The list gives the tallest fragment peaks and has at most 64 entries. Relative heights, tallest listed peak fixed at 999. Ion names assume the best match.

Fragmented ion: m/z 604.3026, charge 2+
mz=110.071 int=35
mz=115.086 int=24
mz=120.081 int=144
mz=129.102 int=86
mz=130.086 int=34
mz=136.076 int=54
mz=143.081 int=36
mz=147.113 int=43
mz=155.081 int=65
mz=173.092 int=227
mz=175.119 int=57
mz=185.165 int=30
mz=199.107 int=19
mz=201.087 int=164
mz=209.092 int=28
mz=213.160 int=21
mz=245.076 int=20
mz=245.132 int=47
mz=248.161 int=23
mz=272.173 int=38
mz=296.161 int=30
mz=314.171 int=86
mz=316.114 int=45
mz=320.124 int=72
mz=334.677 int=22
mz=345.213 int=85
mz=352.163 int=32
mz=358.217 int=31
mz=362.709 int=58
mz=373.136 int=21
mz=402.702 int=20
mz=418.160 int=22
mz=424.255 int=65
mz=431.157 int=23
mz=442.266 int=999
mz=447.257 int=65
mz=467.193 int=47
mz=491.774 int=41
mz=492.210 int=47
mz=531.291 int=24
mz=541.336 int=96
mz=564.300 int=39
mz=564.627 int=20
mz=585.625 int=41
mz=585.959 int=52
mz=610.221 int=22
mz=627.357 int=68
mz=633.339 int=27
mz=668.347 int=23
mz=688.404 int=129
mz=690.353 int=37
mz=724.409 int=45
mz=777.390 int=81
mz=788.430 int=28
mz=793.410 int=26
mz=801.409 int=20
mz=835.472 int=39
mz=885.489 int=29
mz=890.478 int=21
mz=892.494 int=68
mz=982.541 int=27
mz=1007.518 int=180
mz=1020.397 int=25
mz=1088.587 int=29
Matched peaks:
* 120.081 = imm F
* 129.102 = y1-H2O
* 130.086 = y1-NH3
* 147.113 = y1
* 173.092 = a2
* 199.107 = int PT
* 201.087 = b2
* 245.076 = int ED
* 248.161 = y2
* 296.161 = int PPT
* 316.114 = b3
* 320.124 = int DGF
* 345.213 = y3
* 373.136 = b4
* 424.255 = y4-H2O
* 442.266 = y4
* 467.193 = int DGFF
* 541.336 = y5
* 688.404 = y6
* 835.472 = y7
* 892.494 = y8
* 1007.518 = y9
Best match: AEDGFFVPPTK, 0.99
Molecular formula: C57H82N12O17
Calculated monoisotopic mass: 1206.5921 Da
Precursor mass error: -1.2 ppm
From protein: Coatomer subunit alpha (COPA, P53621)
Taxon: Homo sapiens
Precursor neutral mass: 1206.591 Da
Order not shown by the fragments: A1-E2

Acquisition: The sample originates from Homo sapiens. Fragmentation used: HCD.